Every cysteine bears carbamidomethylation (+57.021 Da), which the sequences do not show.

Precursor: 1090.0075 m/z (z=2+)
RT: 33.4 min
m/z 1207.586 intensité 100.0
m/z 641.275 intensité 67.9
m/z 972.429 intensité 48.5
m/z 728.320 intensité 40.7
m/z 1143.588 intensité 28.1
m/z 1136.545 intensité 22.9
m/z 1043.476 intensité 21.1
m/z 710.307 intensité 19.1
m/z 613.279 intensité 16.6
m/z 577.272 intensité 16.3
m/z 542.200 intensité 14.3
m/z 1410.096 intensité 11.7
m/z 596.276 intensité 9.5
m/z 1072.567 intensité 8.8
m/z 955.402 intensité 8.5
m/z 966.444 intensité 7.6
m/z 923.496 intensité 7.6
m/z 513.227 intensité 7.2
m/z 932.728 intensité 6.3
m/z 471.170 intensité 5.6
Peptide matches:
#1 M[Oxidation]HGEAVPDLGLAPGTQETNPE (90%)
Molecular formula: C91H143N25O35S
Monoisotopic mass: 2177.9899 Da
Error: +4.8 ppm
Bond coverage: 6 of 20
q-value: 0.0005
Measured neutral mass: 2178.000 Da
Fragment assignments: {"y9": 972.43, "y10": 1043.48, "b4": 471.17, "b5": 542.20, "b6": 641.28, "b9": 966.44, "b11": 1136.55, "b12": 1207.59, "y9-NH3": 955.40, "b12-CH4SO": 1143.59, "a6": 613.28}

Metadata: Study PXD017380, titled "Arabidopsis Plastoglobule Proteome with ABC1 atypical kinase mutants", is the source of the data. Sample: Arabidopsis thaliana. Sample conditions: strain: Col-0; time: 2.5 weeks growth; medium: soil, 16 hour photoperiod. Protein cleavage by trypsin. Source instrument: Q Exactive.